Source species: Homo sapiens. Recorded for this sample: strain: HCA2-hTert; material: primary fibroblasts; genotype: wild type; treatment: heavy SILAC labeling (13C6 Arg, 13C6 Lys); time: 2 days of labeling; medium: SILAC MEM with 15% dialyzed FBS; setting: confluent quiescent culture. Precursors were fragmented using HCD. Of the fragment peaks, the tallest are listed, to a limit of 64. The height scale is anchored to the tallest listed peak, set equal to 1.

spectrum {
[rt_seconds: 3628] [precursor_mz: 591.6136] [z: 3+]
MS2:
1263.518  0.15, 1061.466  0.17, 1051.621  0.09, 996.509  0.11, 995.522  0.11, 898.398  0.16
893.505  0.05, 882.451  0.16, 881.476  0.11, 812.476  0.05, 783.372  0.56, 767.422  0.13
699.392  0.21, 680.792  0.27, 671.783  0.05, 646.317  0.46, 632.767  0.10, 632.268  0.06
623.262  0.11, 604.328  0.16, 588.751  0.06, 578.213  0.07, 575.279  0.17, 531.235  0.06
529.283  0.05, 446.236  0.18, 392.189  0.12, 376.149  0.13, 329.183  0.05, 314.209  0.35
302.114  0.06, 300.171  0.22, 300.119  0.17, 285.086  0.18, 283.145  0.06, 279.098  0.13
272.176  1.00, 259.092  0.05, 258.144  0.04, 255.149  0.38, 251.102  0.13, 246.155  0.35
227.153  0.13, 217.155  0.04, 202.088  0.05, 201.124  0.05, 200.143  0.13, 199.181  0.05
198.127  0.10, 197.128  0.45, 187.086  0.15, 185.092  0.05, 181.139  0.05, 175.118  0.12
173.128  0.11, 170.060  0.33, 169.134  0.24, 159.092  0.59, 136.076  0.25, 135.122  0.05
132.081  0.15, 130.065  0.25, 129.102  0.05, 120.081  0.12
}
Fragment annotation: 136.076 (immonium Y); 159.092 (immonium W); 175.118 (y1); 185.092 (int(PS)); 246.155 (y2); 251.102 (int(DY-CO)); 272.176 (a2); 279.098 (int(DY)); 300.119 (int(PSD)); 300.171 (b2); 392.189 (y7++); 446.236 (y4); 531.235 (y9++); 575.279 (y5); 578.213 (int(PSDYD)); 588.751 (y10++); 623.262 (y11-H2O++); 632.268 (y11++); 646.317 (y6); 671.783 (y12-H2O++); 680.792 (y12++); 783.372 (y7); 898.398 (y8); 1061.466 (y9); 1263.518 (y11)
Candidate sequences: {"WILPSDYDHAEAEAR": 0.99}
Modifications: none
Calculated monoisotopic mass: 1771.8166 Da
Error: +1.4 ppm
Explained intensity: 52%
Cleavages seen: 12 of 14
Protein: Calumenin (CALU, O43852)
Species: Homo sapiens